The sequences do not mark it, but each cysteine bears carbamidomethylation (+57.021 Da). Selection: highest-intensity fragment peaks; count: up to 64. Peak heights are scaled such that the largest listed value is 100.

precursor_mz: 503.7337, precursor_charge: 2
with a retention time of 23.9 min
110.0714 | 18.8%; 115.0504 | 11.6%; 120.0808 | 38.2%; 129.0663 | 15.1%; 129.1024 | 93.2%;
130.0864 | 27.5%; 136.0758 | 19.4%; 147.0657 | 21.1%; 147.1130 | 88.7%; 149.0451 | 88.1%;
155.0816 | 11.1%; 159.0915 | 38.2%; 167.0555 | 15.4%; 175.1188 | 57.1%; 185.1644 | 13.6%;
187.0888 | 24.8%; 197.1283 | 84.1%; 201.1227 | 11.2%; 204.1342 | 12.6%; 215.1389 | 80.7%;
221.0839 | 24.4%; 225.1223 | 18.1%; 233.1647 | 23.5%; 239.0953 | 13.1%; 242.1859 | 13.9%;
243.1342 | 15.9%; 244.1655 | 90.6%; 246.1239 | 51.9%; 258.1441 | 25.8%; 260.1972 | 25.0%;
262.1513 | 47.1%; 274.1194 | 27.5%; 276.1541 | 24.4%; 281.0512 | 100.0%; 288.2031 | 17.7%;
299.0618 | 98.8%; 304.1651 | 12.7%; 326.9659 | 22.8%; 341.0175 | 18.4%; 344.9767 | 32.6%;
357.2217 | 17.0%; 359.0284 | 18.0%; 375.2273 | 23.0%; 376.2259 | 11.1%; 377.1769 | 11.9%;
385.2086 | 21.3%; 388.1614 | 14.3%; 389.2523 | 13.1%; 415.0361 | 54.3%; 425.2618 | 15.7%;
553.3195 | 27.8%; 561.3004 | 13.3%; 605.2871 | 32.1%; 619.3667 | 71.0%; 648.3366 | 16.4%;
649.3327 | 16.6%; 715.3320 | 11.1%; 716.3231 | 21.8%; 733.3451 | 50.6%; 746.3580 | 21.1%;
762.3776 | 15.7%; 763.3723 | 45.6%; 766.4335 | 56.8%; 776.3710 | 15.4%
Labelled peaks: 175.1188 y(1), 262.1513 y(2), 377.1769 y(3), 605.2871 y(5), 733.3451 y(6), 274.1194 b(2), 715.3320 y(6)-H2O, 716.3231 y(6)-NH3, 246.1239 a(2), 159.0915 imm W
Ranked matches:
1. SWQLDDSR - high, 99%
Formula: C42H63N13O16 | Precursor error: +1.3 ppm | Explained intensity: 17% | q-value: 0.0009 | Organism: Bos taurus | Order not shown by the fragments: S1-W2, L4-D5

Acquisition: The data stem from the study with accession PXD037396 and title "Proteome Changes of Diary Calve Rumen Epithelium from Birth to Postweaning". The origin of the sample is Bos taurus. The sample: strain: Holstein; material: rumen epithelium. Proteolysis: trypsin. Instrument and fragmentation method: Q Exactive HF, HCD.